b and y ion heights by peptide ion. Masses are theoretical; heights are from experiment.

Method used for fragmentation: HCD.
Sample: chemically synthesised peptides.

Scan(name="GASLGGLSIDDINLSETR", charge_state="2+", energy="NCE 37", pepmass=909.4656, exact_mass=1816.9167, peak_mz=[129.07,175.12,216.10,276.17,405.21,443.22,492.24,605.33,719.37,832.45,947.48,1062.51,1175.59,1262.62,1375.71,1432.73,1489.75], ab=[9,38,46,57,10,8,29,19,31,76,59,56,36,100,13,26,56], ann=["b2","y1","b3","y2","y3","b6","y4","y5","y6","y7","y8","y9","y10","y11","y12","y13","y14"])

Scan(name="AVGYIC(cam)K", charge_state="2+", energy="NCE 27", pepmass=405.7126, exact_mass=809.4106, peak_mz=[147.11,171.11,228.13,292.15,307.14,370.19,391.20,420.23,583.29,640.31,739.38], ab=[2,22,2,1,37,2,1,15,6,100,4], ann=["y1","b2","b3","y4++","y2","y6++","b4","y3","y4","y5","y6"])

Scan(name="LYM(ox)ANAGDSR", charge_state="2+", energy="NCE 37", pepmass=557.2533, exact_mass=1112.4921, peak_mz=[175.12,262.15,277.15,310.14,377.18,419.18,424.19,434.20,495.23,500.71,505.24,609.27,619.28,680.31,690.32,837.35,1000.42], ab=[7,100,18,1,3,2,9,15,1,2,21,1,33,1,77,22,3], ann=["y1","y2","b2","y6++","y3","y8++","b3","y4","b4","y9++","y5","b5","y6","b6","y7","y8","y9"])

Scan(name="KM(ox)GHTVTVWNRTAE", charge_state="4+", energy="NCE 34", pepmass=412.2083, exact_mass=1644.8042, peak_mz=[148.06,219.10,235.61,276.14,286.14,320.15,335.67,386.19,435.73,442.90,470.22,476.25,476.58,571.27,588.80,590.29,670.33,714.36,759.36,771.38,776.37], ab=[100,10,12,2,41,3,25,54,9,4,28,31,5,19,21,71,9,5,3,6,10], ann=["y1","y2","b4++","b2","b5++","y3","b6++","b7++","b8++","b11+++","b4","y4","b12+++","b5","y10++","y5","b6","b12++","y13++","b7","y6"])

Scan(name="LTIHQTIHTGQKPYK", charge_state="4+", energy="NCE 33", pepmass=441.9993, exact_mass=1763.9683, peak_mz=[147.11,215.14,268.17,310.18,407.23,411.23,479.76,479.92,517.62,551.30,650.85,694.39,719.38,720.40,821.45,958.51], ab=[100,36,7,39,83,16,27,95,15,38,14,12,51,28,33,11], ann=["y1","b2","y4++","y2","y3","y7++","y8++","y12+++","y13+++","y14+++","y11++","b6","y12++","y6","y7","y8"])